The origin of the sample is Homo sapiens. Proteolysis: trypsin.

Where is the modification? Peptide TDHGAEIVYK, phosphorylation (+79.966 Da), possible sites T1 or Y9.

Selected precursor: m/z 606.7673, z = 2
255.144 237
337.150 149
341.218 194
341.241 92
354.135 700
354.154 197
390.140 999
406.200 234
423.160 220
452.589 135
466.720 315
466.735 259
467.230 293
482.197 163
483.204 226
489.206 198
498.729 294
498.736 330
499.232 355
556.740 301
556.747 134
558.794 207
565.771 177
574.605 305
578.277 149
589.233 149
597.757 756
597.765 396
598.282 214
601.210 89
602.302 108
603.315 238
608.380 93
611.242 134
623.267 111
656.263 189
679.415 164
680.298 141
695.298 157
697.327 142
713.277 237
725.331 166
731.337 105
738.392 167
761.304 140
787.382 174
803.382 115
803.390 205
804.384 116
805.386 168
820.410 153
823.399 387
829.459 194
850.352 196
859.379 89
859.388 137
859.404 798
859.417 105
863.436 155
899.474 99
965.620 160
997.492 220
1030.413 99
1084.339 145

With the modification on Y9 there is a fit to b3+ at 354.135, y2+ at 390.140 and y7+ at 859.404; with it on T1 there is not. The modification is on Y9: TDHGAEIVY(+79.97)K.

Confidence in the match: 99%
Ions assigned:
390.14: y2+
859.40: y7+
354.14: b3+
597.77: precursor-H2O++
823.40: b8+
499.23: y8++ M+1
498.73: y8++
489.21: y3+
805.39: b8-H2O+
482.20: b5+
611.24: b6+
602.30: y4+
731.34: y5+